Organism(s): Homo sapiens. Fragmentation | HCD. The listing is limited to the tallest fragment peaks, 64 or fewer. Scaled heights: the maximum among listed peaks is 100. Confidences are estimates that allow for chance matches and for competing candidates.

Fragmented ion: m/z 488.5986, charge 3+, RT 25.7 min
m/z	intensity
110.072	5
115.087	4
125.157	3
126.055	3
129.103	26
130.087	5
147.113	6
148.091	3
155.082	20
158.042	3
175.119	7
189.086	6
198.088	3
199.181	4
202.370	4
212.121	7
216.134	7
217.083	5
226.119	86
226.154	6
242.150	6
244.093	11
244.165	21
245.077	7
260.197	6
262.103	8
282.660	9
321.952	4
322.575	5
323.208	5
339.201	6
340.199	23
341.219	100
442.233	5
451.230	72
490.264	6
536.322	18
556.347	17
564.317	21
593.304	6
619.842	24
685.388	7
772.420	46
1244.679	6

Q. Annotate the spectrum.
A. 147.11 -> y(1) +K | 244.17 -> y(2) +P | 341.22 -> y(3) +P | 556.35 -> y(5) +SK | 685.39 -> y(6) +E | 772.42 -> y(7) +S | 619.84 -> y(11)²⁺ | 155.08 -> b(2) +PG | 226.12 -> b(3) +A | 451.23 -> b(5) +PQ | 564.32 -> b(6) +L | 129.10 -> y(1)-H2O | 130.09 -> y(1)-NH3 | 226.15 -> y(2)-H2O | 323.21 -> y(3)-H2O | 442.23 -> y(8)-NH3²⁺ | 536.32 -> a(6) | 189.09 -> internal SE-CO | 216.13 -> internal SK | 217.08 -> internal SE | 242.15 -> internal QL | 339.20 -> internal PQL

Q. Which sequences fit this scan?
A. PGAPQLQSESKPPK
Probability: 99%

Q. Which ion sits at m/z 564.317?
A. The peak at m/z 564.317 is assigned to b(6), which represents the first 6 residues (PGAPQL), charge 1+.

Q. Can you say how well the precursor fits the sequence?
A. Theoretical m/z 488.5999; mass error -2.7 ppm.

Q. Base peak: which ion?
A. That's y(3) at m/z 341.219, in other words the last 3 residues (PPK), charge 1+.

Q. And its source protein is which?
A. G patch domain-containing protein 4 (GPATCH4, Q5T3I0), residues 190 to 203.